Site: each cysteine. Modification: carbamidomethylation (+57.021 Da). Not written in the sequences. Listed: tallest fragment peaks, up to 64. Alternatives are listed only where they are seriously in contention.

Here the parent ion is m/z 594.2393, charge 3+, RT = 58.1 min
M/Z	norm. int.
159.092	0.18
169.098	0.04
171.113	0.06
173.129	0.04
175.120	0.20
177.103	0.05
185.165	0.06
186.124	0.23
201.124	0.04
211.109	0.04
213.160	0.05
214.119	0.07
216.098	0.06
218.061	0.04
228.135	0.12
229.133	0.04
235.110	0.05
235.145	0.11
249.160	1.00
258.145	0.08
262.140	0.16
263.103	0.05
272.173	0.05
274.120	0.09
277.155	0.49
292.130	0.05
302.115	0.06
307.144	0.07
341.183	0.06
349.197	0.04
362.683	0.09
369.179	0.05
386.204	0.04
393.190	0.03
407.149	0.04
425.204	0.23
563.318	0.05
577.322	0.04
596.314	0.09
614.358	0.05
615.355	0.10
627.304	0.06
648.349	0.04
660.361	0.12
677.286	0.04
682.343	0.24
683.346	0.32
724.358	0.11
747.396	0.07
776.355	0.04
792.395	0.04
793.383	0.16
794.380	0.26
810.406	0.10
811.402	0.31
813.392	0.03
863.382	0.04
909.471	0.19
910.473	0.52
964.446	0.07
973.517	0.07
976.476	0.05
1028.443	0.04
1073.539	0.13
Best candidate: SGFDWCGCSPPHAM[Oxidation]R, 99%
Chemical formula: C74H105N23O23S3
Explained intensity: 17%
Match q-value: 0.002
Measured neutral mass: 1779.696 Da
Order taken from the database: S1-F3, D4-C6, G7-S9, P11-H12, A13-M14
Identified fragments: 159.092 -> immonium W, 175.120 -> y1, 274.120 -> b3-H2O, 292.130 -> b3, 362.683 -> y6^2+, 393.190 -> y3, 627.304 -> y5, 660.361 -> y6-CH4SO, 724.358 -> y6, 747.396 -> y7-CH4SO, 793.383 -> y7-H2O, 964.446 -> y9-CH4SO, 1028.443 -> y9
Further peaks fit a co-eluting peptide: LYVQSGIYDK [z=2] - 262.140 -> y2, 277.155 -> b2, 425.204 -> y3, 682.343 -> y6, 810.406 -> y7, 909.471 -> y8

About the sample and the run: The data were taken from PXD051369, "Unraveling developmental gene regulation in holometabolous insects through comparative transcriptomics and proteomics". The material is from Bombyx mori. Experimental condition: material: whole animal; time: pupa, day 3 post-pupation; stage: pupa. Proteolysis: trypsin. Run on Orbitrap Exploris 480, fragmented with HCD.